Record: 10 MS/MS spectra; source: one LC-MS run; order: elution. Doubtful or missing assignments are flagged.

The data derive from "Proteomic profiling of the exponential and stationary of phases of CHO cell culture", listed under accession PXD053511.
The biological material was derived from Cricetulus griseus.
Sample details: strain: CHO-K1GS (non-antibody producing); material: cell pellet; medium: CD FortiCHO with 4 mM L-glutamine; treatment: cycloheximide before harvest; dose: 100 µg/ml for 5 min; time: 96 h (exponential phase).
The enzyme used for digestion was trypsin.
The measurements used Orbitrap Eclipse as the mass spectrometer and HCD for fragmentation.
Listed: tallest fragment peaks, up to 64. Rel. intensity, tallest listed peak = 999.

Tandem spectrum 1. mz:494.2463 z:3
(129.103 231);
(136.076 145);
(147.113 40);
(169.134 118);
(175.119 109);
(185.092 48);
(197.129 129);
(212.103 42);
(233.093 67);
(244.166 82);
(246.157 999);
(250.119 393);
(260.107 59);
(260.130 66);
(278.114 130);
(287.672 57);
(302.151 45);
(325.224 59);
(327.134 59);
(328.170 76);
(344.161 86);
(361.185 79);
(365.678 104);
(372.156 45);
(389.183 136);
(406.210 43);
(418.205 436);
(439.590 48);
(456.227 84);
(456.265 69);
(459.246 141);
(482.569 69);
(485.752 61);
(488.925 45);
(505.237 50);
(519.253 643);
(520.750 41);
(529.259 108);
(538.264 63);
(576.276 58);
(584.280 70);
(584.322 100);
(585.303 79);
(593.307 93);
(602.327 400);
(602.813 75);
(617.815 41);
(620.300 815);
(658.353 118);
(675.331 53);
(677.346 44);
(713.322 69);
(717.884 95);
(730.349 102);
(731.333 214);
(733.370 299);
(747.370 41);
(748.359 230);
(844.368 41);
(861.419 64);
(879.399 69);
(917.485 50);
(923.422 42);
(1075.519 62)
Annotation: 136.076 = imm Y | 169.134 = PV-CO internal | 175.119 = y1+ | 197.129 = PV internal | 246.157 = y2+ | 250.119 = a2+ | 260.107 = b2-H2O+ | 260.130 = y5++ | 278.114 = b2+ | 325.224 = KPV internal | 328.170 = PVM internal | 344.161 = y3-NH3+ | 361.185 = y3+ | 365.678 = y7-H2O++ | 389.183 = b3-NH3+ | 406.210 = b3+ | 418.205 = y4+ | 456.227 = PVMQ internal | 456.265 = KPVM internal | 519.253 = y5+ | 529.259 = y10-H2O++ | 538.264 = y10++ | 584.322 = b5-H2O+ | 585.303 = b5-NH3+ | 593.307 = y11-H2O++ | 602.327 = b5+ | 620.300 = y6+ | 675.331 = y12-NH3++ | 730.349 = y7-H2O+ | 731.333 = y7-NH3+ | 733.370 = b6+ | 748.359 = y7+ | 879.399 = y8+ | 1075.519 = y10+
Best match: NYKPVMQTTGDAR (0.99)
PTMs: none
Elemental formula: C62H101N19O21S
Calculated monoisotopic mass: 1479.7140 Da
Precursor mass error: +2.1 ppm
Explained intensity: 77%
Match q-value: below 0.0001

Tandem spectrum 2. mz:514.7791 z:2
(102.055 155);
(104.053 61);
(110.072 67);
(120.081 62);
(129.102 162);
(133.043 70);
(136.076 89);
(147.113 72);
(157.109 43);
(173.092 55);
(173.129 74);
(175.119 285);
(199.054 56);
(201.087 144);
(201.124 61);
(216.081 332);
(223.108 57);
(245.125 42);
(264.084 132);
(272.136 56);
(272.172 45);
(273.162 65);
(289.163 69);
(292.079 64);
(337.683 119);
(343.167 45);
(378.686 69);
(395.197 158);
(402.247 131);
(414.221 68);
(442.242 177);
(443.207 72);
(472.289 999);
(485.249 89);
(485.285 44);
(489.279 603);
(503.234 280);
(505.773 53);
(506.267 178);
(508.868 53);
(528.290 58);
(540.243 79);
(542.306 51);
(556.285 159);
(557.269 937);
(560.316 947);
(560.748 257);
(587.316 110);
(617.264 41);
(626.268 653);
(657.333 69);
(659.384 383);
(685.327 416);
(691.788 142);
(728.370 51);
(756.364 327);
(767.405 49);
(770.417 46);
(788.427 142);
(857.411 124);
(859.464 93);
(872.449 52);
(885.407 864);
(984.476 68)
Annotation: 157.109 = y1-H2O+ | 175.119 = y1+ | 245.125 = y2-NH3+ | 442.242 = b4+ | 472.289 = y4+ | 505.773 = precursor-H2O++ | 506.267 = precursor-NH3++ | 540.243 = b5-NH3+ | 557.269 = b5+ | 587.316 = y5+ | 767.405 = b7+ | 872.449 = y8+
Best match: RLGDDPLSR (0.99)
PTMs: none
Elemental formula: C42H73N15O15
Calculated monoisotopic mass: 1027.5411 Da
Precursor mass error: +2.5 ppm
Explained intensity: 26%
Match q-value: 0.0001

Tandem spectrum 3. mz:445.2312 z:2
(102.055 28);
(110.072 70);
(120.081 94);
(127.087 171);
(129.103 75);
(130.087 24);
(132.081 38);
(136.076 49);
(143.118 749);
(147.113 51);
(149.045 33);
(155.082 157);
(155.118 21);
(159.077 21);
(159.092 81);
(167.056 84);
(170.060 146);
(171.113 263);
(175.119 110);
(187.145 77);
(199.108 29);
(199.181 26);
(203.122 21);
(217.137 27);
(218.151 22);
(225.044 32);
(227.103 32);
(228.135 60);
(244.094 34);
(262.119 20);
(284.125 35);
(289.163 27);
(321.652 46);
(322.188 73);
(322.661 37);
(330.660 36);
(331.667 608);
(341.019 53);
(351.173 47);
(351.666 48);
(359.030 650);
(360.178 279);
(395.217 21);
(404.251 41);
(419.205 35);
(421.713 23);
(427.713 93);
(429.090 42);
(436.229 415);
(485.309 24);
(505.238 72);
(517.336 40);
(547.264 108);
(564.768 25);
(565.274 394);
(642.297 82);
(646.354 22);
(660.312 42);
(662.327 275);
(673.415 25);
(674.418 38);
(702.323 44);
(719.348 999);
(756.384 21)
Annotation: 102.055 = imm E | 120.081 = imm F | 127.087 = GP-CO internal | 143.118 = a2+ | 155.082 = GP internal | 171.113 = b2+ | 175.119 = y1+ | 199.108 = PE-CO internal | 227.103 = PE internal | 228.135 = b3+ | 244.094 = EN internal | 262.119 = NF internal | 284.125 = GPE internal | 322.188 = y2+ | 322.661 = y5-H2O++ | 331.667 = y5++ | 351.173 = y6-H2O++ | 351.666 = y6-NH3++ | 360.178 = y6++ | 419.205 = y3-NH3+ | 436.229 = y3+ | 547.264 = y4-H2O+ | 565.274 = y4+ | 662.327 = y5+ | 702.323 = y6-NH3+ | 719.348 = y6+
Best match: GLGPENFR (0.99)
PTMs: none
Elemental formula: C39H60N12O12
Calculated monoisotopic mass: 888.4454 Da
Precursor mass error: +2.8 ppm
Explained intensity: 69%
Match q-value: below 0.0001

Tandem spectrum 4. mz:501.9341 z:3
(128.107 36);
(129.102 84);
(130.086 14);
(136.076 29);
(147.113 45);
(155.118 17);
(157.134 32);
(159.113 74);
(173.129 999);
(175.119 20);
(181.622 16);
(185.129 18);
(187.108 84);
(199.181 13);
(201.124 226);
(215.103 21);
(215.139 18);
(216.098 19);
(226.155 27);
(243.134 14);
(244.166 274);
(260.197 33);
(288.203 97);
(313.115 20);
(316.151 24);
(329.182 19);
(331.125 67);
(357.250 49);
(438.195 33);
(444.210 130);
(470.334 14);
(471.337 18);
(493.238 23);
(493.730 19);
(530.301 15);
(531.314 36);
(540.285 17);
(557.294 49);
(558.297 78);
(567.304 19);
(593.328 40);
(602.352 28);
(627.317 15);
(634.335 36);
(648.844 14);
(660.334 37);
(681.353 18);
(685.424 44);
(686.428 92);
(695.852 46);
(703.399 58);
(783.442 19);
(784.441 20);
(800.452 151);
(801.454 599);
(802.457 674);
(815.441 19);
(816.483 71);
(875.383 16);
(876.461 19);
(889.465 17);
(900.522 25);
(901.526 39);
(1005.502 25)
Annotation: 157.134 = a2+ | 175.119 = y1+ | 185.129 = b2+ | 288.203 = y2+ | 558.297 = y9-H2O++ | 567.304 = y9++ | 634.335 = y5+ | 660.334 = y11++ | 695.852 = y12++ | 876.461 = y7+ | 1005.502 = y8+
Best match: LAGEKEELMSQIR (0.90)
PTMs: none
Elemental formula: C63H110N18O22S
Calculated monoisotopic mass: 1502.7763 Da
Precursor mass error: +2.8 ppm
Explained intensity: 9%
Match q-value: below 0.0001
Looks chimeric with: TVDSQLLPK (2+), giving 147.113 = y1+ | 201.124 = b2+ | 244.166 = y2+ | 316.151 = b3+ | 357.250 = y3+ | 470.334 = y4+ | 685.424 = y6+ | 800.452 = y7+

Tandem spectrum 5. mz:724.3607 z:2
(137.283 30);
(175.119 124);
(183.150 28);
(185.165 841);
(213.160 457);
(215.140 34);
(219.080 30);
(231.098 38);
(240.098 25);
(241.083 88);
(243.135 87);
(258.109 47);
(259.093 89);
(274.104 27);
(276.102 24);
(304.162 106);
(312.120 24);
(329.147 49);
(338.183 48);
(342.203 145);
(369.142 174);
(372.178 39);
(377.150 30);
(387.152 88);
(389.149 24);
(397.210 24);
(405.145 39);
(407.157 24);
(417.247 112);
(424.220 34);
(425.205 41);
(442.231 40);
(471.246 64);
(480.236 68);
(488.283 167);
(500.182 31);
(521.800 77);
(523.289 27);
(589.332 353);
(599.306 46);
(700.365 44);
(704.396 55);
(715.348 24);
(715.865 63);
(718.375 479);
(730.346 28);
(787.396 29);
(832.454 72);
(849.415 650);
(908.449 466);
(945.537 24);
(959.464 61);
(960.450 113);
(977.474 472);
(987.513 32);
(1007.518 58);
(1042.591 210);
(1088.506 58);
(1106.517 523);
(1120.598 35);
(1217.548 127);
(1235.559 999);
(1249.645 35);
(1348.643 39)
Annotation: 175.119 = y1+ | 185.165 = a2+ | 213.160 = b2+ | 215.140 = IE-CO internal | 231.098 = ET internal | 240.098 = EQ-H2O internal | 241.083 = EE-H2O internal | 243.135 = IE internal | 258.109 = EQ internal | 259.093 = EE internal | 304.162 = y2+ | 342.203 = b3+ | 369.142 = EEQ-H2O internal | 372.178 = IEE internal | 387.152 = EEQ internal | 389.149 = EQM internal | 417.247 = y3+ | 471.246 = b4+ | 480.236 = y8-H2O++ | 488.283 = y4+ | 589.332 = y5+ | 599.306 = b5+ | 700.365 = y6-H2O+ | 715.348 = precursor-H2O++ | 718.375 = y6+ | 730.346 = b6+ | 849.415 = y7+ | 959.464 = y8-H2O+ | 977.474 = y8+ | 1088.506 = y9-H2O+ | 1106.517 = y9+ | 1217.548 = y10-H2O+ | 1235.559 = y10+ | 1348.643 = y11+
Best match: VIEEQMETALER (0.99)
PTMs: none
Elemental formula: C60H102N16O23S
Calculated monoisotopic mass: 1446.7024 Da
Precursor mass error: +3.0 ppm
Explained intensity: 79%
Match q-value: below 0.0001
Looks chimeric with: QAELVPATVSDYR (2+), giving 329.147 = b3+ | 338.183 = y2+ | 442.231 = b4+ | 908.449 = y8+ | 1007.518 = y9+ | 1120.598 = y10+ | 1249.645 = y11+

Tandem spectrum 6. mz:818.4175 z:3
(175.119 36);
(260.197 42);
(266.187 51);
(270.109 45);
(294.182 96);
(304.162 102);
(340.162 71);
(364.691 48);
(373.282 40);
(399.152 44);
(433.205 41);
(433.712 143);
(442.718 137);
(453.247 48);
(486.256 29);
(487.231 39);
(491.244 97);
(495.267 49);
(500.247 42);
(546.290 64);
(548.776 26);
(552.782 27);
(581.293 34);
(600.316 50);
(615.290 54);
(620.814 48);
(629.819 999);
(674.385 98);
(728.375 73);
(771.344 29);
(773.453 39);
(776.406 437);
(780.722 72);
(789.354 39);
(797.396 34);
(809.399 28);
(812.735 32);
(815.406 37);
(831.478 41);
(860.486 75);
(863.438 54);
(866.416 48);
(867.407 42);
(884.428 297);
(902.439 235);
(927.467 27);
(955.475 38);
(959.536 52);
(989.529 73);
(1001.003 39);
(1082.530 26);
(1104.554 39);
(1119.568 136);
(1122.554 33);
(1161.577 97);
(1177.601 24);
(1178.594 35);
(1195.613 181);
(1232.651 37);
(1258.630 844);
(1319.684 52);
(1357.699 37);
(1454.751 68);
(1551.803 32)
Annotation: 175.119 = y1+ | 270.109 = PGD internal | 294.182 = PPV internal | 304.162 = y2+ | 340.162 = PNQ internal | 399.152 = PGDE internal | 433.205 = y3+ | 453.247 = b4+ | 487.231 = PNQF internal | 495.267 = y8++ | 546.290 = y4+ | 552.782 = y9++ | 581.293 = y10++ | 600.316 = b5+ | 615.290 = PNQFQ internal | 620.814 = y11-H2O++ | 629.819 = y11++ | 674.385 = y5+ | 728.375 = b6+ | 773.453 = y6+ | 776.406 = y14++ | 780.722 = y21+++ | 797.396 = b7-H2O+ | 812.735 = precursor-NH3+++ | 815.406 = b7+ | 860.486 = y7+ | 863.438 = y16++ | 884.428 = b8-H2O+ | 902.439 = b8+ | 927.467 = y17++ | 989.529 = y8+ | 1001.003 = y18++ | 1104.554 = y9+ | 1161.577 = y10+ | 1177.601 = b11-H2O+ | 1178.594 = b11-NH3+ | 1195.613 = b11+ | 1258.630 = y11+ | 1357.699 = y12+ | 1454.751 = y13+ | 1551.803 = y14+
Best match: IPNQFQSSPPVPGDESVKIEER (0.95)
PTMs: none
Elemental formula: C107H169N29O37
Calculated monoisotopic mass: 2452.2234 Da
Precursor mass error: +3.0 ppm
Explained intensity: 79%
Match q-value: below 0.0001
Looks chimeric with: TSESLC[Carbamidomethyl]QNNMVILK (2+), giving 260.197 = y2+ | 373.282 = y3+ | 831.478 = y7+ | 959.536 = y8+ | 1119.568 = y9+ | 1232.651 = y10+ | 1319.684 = y11+

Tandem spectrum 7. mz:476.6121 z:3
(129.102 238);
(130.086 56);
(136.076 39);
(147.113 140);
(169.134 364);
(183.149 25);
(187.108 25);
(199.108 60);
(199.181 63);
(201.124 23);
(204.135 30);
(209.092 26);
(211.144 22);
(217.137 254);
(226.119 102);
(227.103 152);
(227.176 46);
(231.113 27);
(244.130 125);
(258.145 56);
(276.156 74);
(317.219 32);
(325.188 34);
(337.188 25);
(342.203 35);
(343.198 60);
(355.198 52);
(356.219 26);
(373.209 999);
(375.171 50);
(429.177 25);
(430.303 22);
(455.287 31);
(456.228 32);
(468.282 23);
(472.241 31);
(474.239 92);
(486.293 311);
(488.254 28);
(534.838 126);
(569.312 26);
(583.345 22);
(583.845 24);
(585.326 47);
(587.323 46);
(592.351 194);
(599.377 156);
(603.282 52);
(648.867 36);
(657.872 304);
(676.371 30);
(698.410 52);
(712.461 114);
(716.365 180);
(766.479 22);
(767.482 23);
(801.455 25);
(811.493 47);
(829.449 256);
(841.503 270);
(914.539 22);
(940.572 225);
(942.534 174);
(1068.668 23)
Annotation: 129.102 = y1-H2O+ | 130.086 = y1-NH3+ | 147.113 = y1+ | 183.149 = LP-CO internal | 187.108 = y3++ | 199.108 = PE-CO internal | 199.181 = LL-CO internal | 209.092 = PE-H2O internal | 211.144 = LP internal | 217.137 = a2+ | 227.103 = PE internal | 227.176 = LL internal | 244.130 = DK internal | 258.145 = y2-H2O+ | 276.156 = y2+ | 342.203 = VEL internal | 343.198 = DKV internal | 355.198 = y3-H2O+ | 356.219 = ELL internal | 373.209 = y3+ | 375.171 = MDK internal | 455.287 = VELL internal | 468.282 = y4-H2O+ | 472.241 = DKVE internal | 474.239 = MDKV internal | 486.293 = y4+ | 488.254 = b4+ | 534.838 = y9++ | 569.312 = b5-H2O+ | 583.345 = y10-H2O++ | 583.845 = y10-H2O++ M+1 | 587.323 = b5+ | 592.351 = y10++ | 599.377 = y5+ | 648.867 = y11-H2O++ | 657.872 = y11++ | 712.461 = y6+ | 716.365 = b6+ | 801.455 = a7+ | 829.449 = b7+ | 841.503 = y7+ | 914.539 = a8+ | 940.572 = y8+ | 942.534 = b8+ | 1068.668 = y9+
Best match: LMDKVELLLPEK (0.99)
PTMs: none
Elemental formula: C65H114N14O19S
Calculated monoisotopic mass: 1426.8105 Da
Precursor mass error: +2.8 ppm
Explained intensity: 84%
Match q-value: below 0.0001

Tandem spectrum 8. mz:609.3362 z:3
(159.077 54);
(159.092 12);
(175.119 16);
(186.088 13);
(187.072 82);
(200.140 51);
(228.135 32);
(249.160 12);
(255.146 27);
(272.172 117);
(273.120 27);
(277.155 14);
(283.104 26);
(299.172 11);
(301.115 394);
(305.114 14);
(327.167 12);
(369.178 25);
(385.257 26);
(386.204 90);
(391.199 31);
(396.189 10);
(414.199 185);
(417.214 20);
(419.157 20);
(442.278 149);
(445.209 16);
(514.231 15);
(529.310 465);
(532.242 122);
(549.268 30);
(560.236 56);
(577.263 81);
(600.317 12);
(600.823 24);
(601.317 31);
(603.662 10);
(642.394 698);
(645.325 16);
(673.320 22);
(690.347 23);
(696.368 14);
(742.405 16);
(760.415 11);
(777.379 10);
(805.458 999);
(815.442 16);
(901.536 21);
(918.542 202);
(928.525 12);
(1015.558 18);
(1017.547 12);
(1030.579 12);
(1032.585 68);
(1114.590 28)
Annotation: 603.662 = precursor-NH3+++ | 696.368 = b7+ | 742.405 = y13++ | 1017.547 = y8+
Best match: KVDPNAALEELEKIEK (0.60)
Looks chimeric with: DANLYISGLPR (2+), giving 175.119 = y1+ | 187.072 = b2+ | 272.172 = y2+ | 301.115 = b3+ | 385.257 = y3+ | 414.199 = b4+ | 442.278 = y4+ | 529.310 = y5+ | 577.263 = b5+ | 642.394 = y6+ | 690.347 = b6+ | 777.379 = b7+ | 805.458 = y7+ | 918.542 = y8+ | 1032.585 = y9+

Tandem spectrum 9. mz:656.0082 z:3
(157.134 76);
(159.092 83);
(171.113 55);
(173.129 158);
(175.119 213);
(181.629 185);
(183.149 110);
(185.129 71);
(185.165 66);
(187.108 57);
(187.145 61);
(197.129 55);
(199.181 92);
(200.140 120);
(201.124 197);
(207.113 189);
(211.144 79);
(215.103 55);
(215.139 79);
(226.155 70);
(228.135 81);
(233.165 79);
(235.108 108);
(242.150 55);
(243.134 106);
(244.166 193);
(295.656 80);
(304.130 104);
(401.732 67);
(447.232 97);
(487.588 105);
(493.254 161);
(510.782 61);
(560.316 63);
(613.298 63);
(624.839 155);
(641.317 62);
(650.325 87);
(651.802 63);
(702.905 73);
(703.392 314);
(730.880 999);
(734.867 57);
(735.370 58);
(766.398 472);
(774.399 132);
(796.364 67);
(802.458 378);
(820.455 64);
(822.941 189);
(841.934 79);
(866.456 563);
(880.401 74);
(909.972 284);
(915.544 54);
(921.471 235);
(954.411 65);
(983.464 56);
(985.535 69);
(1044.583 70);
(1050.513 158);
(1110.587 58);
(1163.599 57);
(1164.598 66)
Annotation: 157.134 = LA-CO internal | 171.113 = LG internal | 173.129 = SL-CO internal | 175.119 = y1+ | 185.129 = LA internal | 200.140 = LN-CO internal | 201.124 = SL internal | 207.113 = a2+ | 215.139 = EL-CO internal | 228.135 = LN internal | 235.108 = b2+ | 243.134 = EL internal | 304.130 = b3-H2O+ | 510.782 = y8++ | 624.839 = y10++ | 650.325 = precursor-NH3+++ | 730.880 = y12++ | 766.398 = y13++ | 822.941 = y14++ | 866.456 = y15++ | 909.972 = y16++
Best match: FSSLAPDLDRLNELGYR (0.99)
PTMs: none
Elemental formula: C87H136N24O28
Calculated monoisotopic mass: 1964.9956 Da
Precursor mass error: +3.6 ppm
Explained intensity: 51%
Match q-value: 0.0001

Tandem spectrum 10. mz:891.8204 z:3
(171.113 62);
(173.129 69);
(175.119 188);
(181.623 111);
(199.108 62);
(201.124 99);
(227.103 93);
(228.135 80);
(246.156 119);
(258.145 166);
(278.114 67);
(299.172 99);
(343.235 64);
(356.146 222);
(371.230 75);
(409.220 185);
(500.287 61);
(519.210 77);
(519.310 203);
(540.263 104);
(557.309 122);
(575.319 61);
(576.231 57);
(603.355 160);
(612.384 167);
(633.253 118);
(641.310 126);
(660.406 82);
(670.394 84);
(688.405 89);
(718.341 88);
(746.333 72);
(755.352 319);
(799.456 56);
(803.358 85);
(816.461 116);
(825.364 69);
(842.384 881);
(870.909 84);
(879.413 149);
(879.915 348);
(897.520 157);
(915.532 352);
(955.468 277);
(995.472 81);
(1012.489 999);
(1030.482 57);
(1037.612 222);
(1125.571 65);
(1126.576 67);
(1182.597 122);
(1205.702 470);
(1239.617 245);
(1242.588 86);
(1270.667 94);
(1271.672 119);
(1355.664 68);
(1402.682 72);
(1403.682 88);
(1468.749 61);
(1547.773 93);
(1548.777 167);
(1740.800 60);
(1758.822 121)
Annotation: 175.119 = y1+ | 519.310 = y9++ | 603.355 = y11++ | 612.384 = y5+ | 1037.612 = y9+ | 1205.702 = y11+ | 1242.588 = b11+ | 1355.664 = b12+ | 1468.749 = b13+ | 1548.777 = b14-NH3+
Best match: GEPWEFQASPLLLPAPTQVPQLVR (0.90)
PTMs: none
Elemental formula: C125H193N31O34
Calculated monoisotopic mass: 2672.4326 Da
Precursor mass error: +2.5 ppm
Explained intensity: 19%
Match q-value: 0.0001
Looks chimeric with: SLGLFGIQVPEEYGGLGLSNTMYAR (3+), giving 201.124 = b2+ | 246.156 = y2+ | 258.145 = b3+ | 371.230 = b4+ | 409.220 = y3+ | 540.263 = y4+ | 575.319 = b6+ | 641.310 = y5+ | 688.405 = b7+ | 755.352 = y6+ | 816.461 = b8+ | 842.384 = y7+ | 915.532 = b9+ | 955.468 = y8+ | 1012.489 = y9+ | 1125.571 = y10+ | 1182.597 = y11+ | 1239.617 = y12+ | 1270.667 = b12+ | 1402.682 = y13+ | 1547.773 = b15+